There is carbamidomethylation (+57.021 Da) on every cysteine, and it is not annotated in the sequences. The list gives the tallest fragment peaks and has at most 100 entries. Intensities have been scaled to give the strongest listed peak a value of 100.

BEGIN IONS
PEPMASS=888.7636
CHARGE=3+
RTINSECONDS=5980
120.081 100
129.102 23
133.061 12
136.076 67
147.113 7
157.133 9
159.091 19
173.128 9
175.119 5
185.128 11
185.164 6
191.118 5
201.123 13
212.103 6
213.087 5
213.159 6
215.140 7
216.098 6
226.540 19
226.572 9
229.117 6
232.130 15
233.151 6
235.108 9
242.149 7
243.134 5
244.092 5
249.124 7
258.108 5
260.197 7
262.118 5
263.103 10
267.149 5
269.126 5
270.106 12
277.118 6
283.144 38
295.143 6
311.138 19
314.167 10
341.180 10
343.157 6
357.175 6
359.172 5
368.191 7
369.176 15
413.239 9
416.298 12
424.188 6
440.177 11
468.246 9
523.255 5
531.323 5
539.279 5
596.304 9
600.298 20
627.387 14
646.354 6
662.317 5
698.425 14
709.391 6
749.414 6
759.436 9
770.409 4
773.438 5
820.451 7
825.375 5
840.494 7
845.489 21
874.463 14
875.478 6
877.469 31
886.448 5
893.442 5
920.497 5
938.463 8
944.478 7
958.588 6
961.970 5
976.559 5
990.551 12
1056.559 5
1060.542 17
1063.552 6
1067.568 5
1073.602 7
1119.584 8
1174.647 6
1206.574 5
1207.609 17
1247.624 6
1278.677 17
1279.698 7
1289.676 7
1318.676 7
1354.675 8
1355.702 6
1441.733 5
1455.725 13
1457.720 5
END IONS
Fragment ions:
m/z 147.11: y1+ +K
m/z 416.30: y3+ +IR
m/z 531.32: y4+ +D
m/z 646.35: y5+ +D
m/z 759.44: y6+ +I
m/z 874.46: y7+ +D
m/z 1060.54: y8+ +W
m/z 1207.61: y9+ +F
m/z 1354.68: y10+ +F
m/z 1455.73: y11+ +T
m/z 311.14: b2+ +YF
m/z 440.18: b3+ +E
m/z 129.10: y1-H2O+
m/z 961.97: y15-NH3++
m/z 283.14: a2+
m/z 357.18: QDL internal
m/z 120.08: imm(F)
m/z 136.08: imm(Y)
m/z 159.09: imm(W)
First choice: YFEWVQDLQTFFWDIDDIRK [firm]
PTMs: none | Theoretical neutral mass: 2663.2696 Da | Mass error: -0.3 ppm | Intensity explained: 38% | Organism: Fervidobacterium pennivorans | Measured neutral mass: 2663.269 Da | Cleavage: one end was not made by the enzyme

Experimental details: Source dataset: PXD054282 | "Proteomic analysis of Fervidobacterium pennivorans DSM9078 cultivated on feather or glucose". Species: Fervidobacterium pennivorans DSM 9078. Sample details: strain: DSM 9078; genome: CP003260. Protease for the digest: trypsin. Measurements were performed with Orbitrap Exploris 480 as the instrument.